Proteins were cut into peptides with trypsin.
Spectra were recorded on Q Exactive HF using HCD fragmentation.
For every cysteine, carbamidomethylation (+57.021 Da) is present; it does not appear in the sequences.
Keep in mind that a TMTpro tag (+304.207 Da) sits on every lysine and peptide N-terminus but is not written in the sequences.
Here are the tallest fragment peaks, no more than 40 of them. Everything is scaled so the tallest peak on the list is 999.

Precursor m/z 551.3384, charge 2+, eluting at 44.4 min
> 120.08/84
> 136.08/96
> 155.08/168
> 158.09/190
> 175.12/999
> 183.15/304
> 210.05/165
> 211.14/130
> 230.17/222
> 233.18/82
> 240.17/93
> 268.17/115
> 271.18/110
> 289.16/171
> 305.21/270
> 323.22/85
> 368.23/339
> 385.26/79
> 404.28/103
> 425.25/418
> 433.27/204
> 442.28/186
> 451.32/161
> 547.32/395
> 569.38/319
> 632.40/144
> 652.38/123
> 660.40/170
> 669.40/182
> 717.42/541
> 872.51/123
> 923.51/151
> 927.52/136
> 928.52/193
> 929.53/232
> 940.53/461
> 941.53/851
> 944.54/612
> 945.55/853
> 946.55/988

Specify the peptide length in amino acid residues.
Length: 8 residues.

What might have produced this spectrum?
QGGLGPIR
Estimated confidence: 99%

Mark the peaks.
175.12 y1
385.26 y3
442.28 y4
669.40 y7
433.27 b1
547.32 b3
660.40 b4
717.42 b5
158.09 y1-NH3
271.18 y2-NH3
368.23 y3-NH3
425.25 y4-NH3
652.38 y7-NH3
632.40 a4
268.17 internal LGP
305.21 cleaved tag

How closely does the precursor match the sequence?
Referenced to the computed m/z of 551.3386, the error is -0.4 ppm.

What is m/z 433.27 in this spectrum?
m/z 433.27 is due to b1, that is, the first residue (Q), charge 1+.

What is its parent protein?
Peroxiredoxin-4 (Prdx4, Q9Z0V5), residues 168 to 175.

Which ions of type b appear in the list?
b1, b3, b4 and b5.